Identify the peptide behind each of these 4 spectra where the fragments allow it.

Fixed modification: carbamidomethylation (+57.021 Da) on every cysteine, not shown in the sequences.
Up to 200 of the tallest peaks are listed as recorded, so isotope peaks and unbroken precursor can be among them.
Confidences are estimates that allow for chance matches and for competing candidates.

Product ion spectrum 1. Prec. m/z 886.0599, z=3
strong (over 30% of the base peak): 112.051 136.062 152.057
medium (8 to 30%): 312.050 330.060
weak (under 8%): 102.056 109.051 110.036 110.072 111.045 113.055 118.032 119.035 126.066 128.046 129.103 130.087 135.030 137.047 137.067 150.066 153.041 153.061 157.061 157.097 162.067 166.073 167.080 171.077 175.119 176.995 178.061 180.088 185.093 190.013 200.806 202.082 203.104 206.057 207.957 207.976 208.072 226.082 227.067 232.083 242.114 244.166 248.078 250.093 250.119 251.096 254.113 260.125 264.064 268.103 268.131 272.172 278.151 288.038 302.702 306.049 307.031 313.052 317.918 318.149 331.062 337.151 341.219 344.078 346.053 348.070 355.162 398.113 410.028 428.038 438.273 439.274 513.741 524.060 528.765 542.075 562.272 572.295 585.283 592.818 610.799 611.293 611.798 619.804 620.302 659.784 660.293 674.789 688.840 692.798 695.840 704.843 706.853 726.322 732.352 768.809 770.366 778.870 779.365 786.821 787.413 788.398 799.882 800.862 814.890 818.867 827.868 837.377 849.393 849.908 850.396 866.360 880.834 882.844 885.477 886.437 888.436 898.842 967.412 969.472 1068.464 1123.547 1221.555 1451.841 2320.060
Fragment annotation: 244.166 -> y2, 341.219 -> y3, 438.273 -> y4, 866.360 -> y8, 967.412 -> y9, 1068.464 -> y10, 202.082 -> b2, 726.322 -> b8, 129.103 -> y1-H2O, 130.087 -> y1-NH3, 110.072 -> Imm-H, 439.274 -> y4 isotope
Shortlist:
1. SNSATGAHPSVSSTTTTTTSSSS[Phospho]PPPK with an M+1 precursor (prob. 25%)
2. SNSATGAHPSVSSTTTTTTSSS[Phospho]SPPPK with an M+1 precursor (prob. 5%)
3. SNSATGAHPSVSSTTTTTTSS[Phospho]SSPPPK with an M+1 precursor (prob. 5%)
4. other (prob. 65%)
The peaks do not settle the modification site.

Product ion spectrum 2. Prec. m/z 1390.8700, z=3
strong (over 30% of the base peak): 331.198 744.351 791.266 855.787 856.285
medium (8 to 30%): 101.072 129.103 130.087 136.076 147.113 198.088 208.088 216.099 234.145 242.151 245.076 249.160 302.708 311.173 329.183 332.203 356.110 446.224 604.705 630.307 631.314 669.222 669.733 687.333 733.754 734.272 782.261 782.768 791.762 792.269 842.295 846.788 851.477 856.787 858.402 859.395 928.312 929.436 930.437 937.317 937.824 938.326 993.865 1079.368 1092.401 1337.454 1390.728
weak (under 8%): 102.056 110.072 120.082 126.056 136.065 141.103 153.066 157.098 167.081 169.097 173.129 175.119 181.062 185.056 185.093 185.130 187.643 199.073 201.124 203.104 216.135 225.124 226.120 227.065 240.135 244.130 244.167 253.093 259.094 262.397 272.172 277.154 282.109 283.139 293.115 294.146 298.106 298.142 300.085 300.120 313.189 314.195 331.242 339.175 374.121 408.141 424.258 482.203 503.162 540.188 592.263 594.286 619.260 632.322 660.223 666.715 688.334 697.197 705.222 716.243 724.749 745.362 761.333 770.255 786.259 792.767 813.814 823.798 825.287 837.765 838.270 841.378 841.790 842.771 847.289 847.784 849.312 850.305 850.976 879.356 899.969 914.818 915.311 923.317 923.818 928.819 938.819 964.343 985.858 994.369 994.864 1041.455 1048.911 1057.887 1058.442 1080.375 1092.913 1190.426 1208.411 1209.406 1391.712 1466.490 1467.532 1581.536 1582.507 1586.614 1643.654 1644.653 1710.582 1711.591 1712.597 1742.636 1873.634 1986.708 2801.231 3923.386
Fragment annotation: 147.113 -> y1, 234.145 -> y2, 331.198 -> y3, 446.224 -> y4, 630.307 -> y6, 687.333 -> y7, 744.351 -> y8, 858.402 -> y9, 929.436 -> y10, 482.203 -> b5, 619.260 -> b6, 849.312 -> b8, 964.343 -> b9, 1079.368 -> b10, 540.188 -> b10 2+, 1208.411 -> b11, 604.705 -> b11 2+, 1337.454 -> b12, 669.222 -> b12 2+, 1466.490 -> b13, 733.754 -> b13 2+, 1581.536 -> b14, 791.266 -> b14 2+, 1710.582 -> b15, 855.787 -> b15 2+, 1873.634 -> b16, 937.317 -> b16 2+, 1986.708 -> b17, 993.865 -> b17 2+, 1057.887 -> b18 2+, 129.103 -> y1-H2O, 130.087 -> y1-NH3, 216.135 -> y2-H2O, 313.189 -> y3-H2O, 157.098 -> y3-H2O 2+, 841.378 -> y9-NH3, 1041.455 -> y11-NH3, 1586.614 -> y17-H3PO4, 1643.654 -> y18-H3PO4, 660.223 -> b12-H2O 2+, 724.749 -> b13-H2O 2+, 782.261 -> b14-H2O 2+, 846.788 -> b15-H2O 2+, 928.312 -> b16-H2O 2+, 1092.401 -> b19-H2O 2+, 167.081 -> int PS-H2O, 173.129 -> int SL-CO, 185.093 -> int PS, 198.088 -> int QS-H2O, 201.124 -> int SL, 216.099 -> int QS, 227.065 -> int DE-H2O, 242.151 -> int LQ, 245.076 -> int DE, 249.160 -> int YL-CO, 253.093 -> int HD, 259.094 -> int EE, 277.154 -> int YL, 282.109 -> int PSD-H2O, 293.115 -> int EY, 300.120 -> int PSD, 311.173 -> int LQS-H2O, 329.183 -> int LQS, 356.110 -> int DEE-H2O, 374.121 -> int DEE, 408.141 -> int DEY, 503.162 -> int DEEE, 101.072 -> Imm-Q, 102.056 -> Imm-E, 110.072 -> Imm-H, 136.076 -> Imm-Y, 314.195 -> y3-H2O isotope, 332.203 -> y3 isotope, 631.314 -> y6 isotope, 632.322 -> y6 2nd isotope, 688.334 -> y7 isotope, 782.768 -> b14-H2O 2+ isotope, 791.762 -> b14 2+ isotope, 792.269 -> b14 2+ 2nd isotope, 792.767 -> b14 2+ 3rd isotope, 847.289 -> b15-H2O 2+ isotope, 847.784 -> b15-H2O 2+ 2nd isotope, 856.285 -> b15 2+ isotope, 856.787 -> b15 2+ 2nd isotope, 928.819 -> b16-H2O 2+ isotope, 930.437 -> y10 isotope, 937.824 -> b16 2+ isotope, 938.326 -> b16 2+ 2nd isotope, 994.369 -> b17 2+ isotope, 994.864 -> b17 2+ 2nd isotope, 1080.375 -> b10 isotope, 1209.406 -> b11 isotope, 1644.653 -> y18-H3PO4 isotope, 1711.591 -> b15 isotope, 1712.597 -> b15 2nd isotope
Shortlist:
1. ATGHDHDDDDEEEDEYLQSLLGGGDS[Phospho]DDEANGGPSDPSK with an M+2 precursor (prob. 65%)
2. ATGHDHDDDDEEEDEYLQS[Phospho]LLGGGDSDDEANGGPSDPSK with an M+2 precursor (prob. 35%)
The peaks do not settle the modification site.

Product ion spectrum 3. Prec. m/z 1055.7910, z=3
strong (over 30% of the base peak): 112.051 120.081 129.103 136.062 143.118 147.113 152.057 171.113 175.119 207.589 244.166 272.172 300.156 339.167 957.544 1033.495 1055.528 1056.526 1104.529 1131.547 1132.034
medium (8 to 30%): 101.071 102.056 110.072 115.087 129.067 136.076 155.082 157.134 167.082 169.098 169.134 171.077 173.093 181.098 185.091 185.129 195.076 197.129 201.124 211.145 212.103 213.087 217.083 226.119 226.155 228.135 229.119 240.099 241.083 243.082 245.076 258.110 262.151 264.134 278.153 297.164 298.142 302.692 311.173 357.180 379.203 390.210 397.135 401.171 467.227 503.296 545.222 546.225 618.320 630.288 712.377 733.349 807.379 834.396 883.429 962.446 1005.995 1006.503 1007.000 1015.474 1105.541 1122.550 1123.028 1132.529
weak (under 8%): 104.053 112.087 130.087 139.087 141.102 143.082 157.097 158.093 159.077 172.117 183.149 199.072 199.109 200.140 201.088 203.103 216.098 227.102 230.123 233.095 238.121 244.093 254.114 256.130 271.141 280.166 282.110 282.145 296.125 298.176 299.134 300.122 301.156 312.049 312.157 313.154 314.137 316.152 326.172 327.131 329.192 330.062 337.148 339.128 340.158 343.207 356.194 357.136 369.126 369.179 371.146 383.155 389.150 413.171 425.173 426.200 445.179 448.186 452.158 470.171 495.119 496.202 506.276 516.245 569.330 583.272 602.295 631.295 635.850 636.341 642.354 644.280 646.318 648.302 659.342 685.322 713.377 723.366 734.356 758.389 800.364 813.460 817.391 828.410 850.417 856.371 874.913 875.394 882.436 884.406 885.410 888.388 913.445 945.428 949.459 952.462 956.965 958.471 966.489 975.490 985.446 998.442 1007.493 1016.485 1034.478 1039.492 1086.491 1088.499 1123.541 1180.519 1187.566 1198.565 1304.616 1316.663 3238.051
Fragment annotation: 147.113 -> y1, 278.153 -> y2, 379.203 -> y3, 1180.519 -> y22 2+, 171.113 -> b2, 300.156 -> b3, 129.103 -> y1-H2O, 130.087 -> y1-NH3, 181.098 -> y3-H2O 2+, 1316.663 -> y13-H3PO4, 874.913 -> y17-H3PO4 2+, 1039.492 -> y20-H3PO4 2+, 282.145 -> b3-H2O, 143.118 -> a2, 296.125 -> int EPS-H2O, 314.137 -> int EPS, 102.056 -> Imm-E, 104.053 -> Imm-M, 112.087 -> Imm-R-NH3, 172.117 -> b2 isotope, 301.156 -> b3 isotope
Shortlist:
1. AVEMGSTEPSESISESEPSRPSSSS[Phospho]GLTMK with an M+1 precursor (prob. 35%)
2. AVEMGSTEPSESISESEPSRPSSS[Phospho]SGLTMK with an M+1 precursor (prob. 10%)
3. AVEMGSTEPSESISESEPSRPSS[Phospho]SSGLTMK with an M+1 precursor (prob. 5%)
4. other (prob. 50%)
The peaks do not settle the modification site.

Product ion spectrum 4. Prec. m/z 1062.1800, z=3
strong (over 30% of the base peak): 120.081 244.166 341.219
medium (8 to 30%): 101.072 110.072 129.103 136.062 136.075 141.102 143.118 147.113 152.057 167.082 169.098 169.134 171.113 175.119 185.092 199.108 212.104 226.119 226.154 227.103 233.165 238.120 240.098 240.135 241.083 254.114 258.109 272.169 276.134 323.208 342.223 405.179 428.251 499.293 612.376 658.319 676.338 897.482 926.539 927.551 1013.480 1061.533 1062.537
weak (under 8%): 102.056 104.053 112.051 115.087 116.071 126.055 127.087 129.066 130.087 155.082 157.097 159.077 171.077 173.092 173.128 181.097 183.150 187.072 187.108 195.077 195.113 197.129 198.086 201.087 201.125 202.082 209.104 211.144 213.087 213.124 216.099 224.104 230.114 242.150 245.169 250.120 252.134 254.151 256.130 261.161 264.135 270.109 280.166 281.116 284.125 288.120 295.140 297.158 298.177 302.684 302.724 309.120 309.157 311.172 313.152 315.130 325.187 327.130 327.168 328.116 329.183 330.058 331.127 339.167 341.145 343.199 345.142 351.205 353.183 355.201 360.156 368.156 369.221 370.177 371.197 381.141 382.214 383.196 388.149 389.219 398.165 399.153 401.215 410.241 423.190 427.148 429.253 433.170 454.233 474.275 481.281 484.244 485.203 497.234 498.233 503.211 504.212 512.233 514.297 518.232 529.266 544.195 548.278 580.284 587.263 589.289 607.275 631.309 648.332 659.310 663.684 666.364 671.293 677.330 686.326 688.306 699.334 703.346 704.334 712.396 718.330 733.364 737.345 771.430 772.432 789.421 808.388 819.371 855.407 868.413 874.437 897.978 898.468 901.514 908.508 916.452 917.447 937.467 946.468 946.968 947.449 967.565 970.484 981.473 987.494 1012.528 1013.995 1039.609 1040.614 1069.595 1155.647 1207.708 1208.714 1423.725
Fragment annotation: 147.113 -> y1, 244.166 -> y2, 341.219 -> y3, 171.113 -> y3 2+, 428.251 -> y4, 499.293 -> y5, 612.376 -> y6, 926.539 -> y9, 1039.609 -> y10, 1207.708 -> y12, 946.468 -> y18 2+, 261.161 -> b2, 389.219 -> b3, 676.338 -> b6, 789.421 -> b7, 129.103 -> y1-H2O, 130.087 -> y1-NH3, 226.154 -> y2-H2O, 323.208 -> y3-H2O, 410.241 -> y4-H2O, 481.281 -> y5-H2O, 298.177 -> y6-NH3 2+, 897.482 -> y18-H3PO4 2+, 937.467 -> y18-H2O 2+, 658.319 -> b6-H2O, 659.310 -> b6-NH3, 233.165 -> a2, 648.332 -> a6, 198.086 -> int GSA-H2O, 216.099 -> int GSA, 238.120 -> int ASP-H2O, 242.150 -> int AIG, 256.130 -> int ASP, 258.109 -> int ADA, 270.109 -> int ESA-H2O, 288.120 -> int ESA, 327.130 -> int QES-H2O, 329.183 -> int SAIG, 331.127 -> int GSAD, 345.142 -> int QES, 353.183 -> int ASPP, 405.179 -> int FQE, 518.232 -> int PSSVM[Oxidation], 101.072 -> Imm-Q, 102.056 -> Imm-E, 104.053 -> Imm-M, 120.081 -> Imm-F, 245.169 -> y2 isotope, 342.223 -> y3 isotope, 429.253 -> y4 isotope, 897.978 -> y18-H3PO4 2+ isotope, 946.968 -> y18 2+ isotope, 1040.614 -> y10 isotope, 1208.714 -> y12 isotope
Shortlist:
1. LFQESAIGSADATPSSVM[Oxidation]S[Phospho]PAISNILASPPK with an M+2 precursor (prob. 65%)
2. LFQESAIGSADATPS[Phospho]SVM[Oxidation]SPAISNILASPPK with an M+2 precursor (prob. 10%)
3. LFQESAIGSADATPSS[Phospho]VM[Oxidation]SPAISNILASPPK with an M+2 precursor (prob. 10%)
4. LFQESAIGSADAT[Phospho]PSSVM[Oxidation]SPAISNILASPPK with an M+2 precursor (prob. 5%)
The peaks do not settle the modification site.

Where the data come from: The material is from Neurospora crassa. Experimental condition: strain: FGSC 2489; genotype: wild type; medium: Vogel's salts, pre-grown on 2% sucrose; treatment: D-xylose; dose: 2 mM; time: 2 minute; extract: IMAC phosphopeptide enrichment. enzyme=trypsin. Source instrument: Q Exactive.